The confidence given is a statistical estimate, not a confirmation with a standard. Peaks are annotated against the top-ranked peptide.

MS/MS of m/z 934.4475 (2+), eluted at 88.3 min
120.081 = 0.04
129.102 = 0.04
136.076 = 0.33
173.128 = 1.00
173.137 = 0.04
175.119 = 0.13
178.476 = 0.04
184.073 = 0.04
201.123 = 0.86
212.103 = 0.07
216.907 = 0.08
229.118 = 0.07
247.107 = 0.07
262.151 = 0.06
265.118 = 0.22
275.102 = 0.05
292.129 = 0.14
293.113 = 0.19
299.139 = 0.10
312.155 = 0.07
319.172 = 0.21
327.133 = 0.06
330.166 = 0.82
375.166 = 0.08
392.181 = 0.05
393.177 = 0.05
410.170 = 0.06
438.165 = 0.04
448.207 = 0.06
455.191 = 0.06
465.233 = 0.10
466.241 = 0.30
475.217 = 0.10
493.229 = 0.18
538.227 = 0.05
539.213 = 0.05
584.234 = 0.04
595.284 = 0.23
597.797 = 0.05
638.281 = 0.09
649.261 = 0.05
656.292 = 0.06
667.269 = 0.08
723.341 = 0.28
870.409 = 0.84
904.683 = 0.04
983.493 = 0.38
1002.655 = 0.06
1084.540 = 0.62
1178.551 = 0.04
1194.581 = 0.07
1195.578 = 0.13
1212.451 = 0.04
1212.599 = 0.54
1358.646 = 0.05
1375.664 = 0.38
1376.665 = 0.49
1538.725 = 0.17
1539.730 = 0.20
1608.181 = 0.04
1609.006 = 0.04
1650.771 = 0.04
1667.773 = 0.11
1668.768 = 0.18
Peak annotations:
120.081  imm. F
136.076  imm. Y
173.128  a2+
175.119  y1+
201.123  b2+
229.118  internal-VE
262.151  y2+
265.118  internal-EY-CO
275.102  internal-EY-H2O
292.129  internal-YQ
293.113  internal-EY
299.139  internal-YY-CO
312.155  b3-H2O+
319.172  y3+
327.133  internal-YY
330.166  b3+
375.166  internal-YQT-H2O
392.181  internal-VEY
393.177  internal-YQT
455.191  internal-YYQ
465.233  a4+
466.241  y4+
475.217  b4-H2O+
493.229  b4+
584.234  internal-EYYQ
595.284  y5+
597.797  y10-H2O++
638.281  b5-H2O+
656.292  b5+
723.341  y6+
870.409  y7+
983.493  y8+
1084.540  y9+
1194.581  y10-H2O+
1195.578  y10-NH3+
1212.599  y10+
1358.646  y11-NH3+
1375.664  y11+
1376.665  y11+ isotope
1538.725  y12+
1539.730  y12+ isotope
1667.773  y13+
1668.768  y13+ isotope
Shortlist:
#1 TVEYYQTIFQEFGSR (confidence 0.99)
Mods: none
Molecular formula: C86H122N20O27
Calculated monoisotopic mass: 1866.8788 Da
Error: +0.9 ppm
Bond coverage: 13 of 14

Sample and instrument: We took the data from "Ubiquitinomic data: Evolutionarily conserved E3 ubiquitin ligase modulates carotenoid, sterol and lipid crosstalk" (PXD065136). Sample source (organism): Phaffia rhodozyma. Recorded for this sample: strain: CBS 6938; genotype: wild type; material: cells; time: 12 h culture; extract: K-ε-GG ubiquitin remnant peptide enrichment. Digested with trypsin. How were the spectra acquired? On Q Exactive HF-X, using HCD.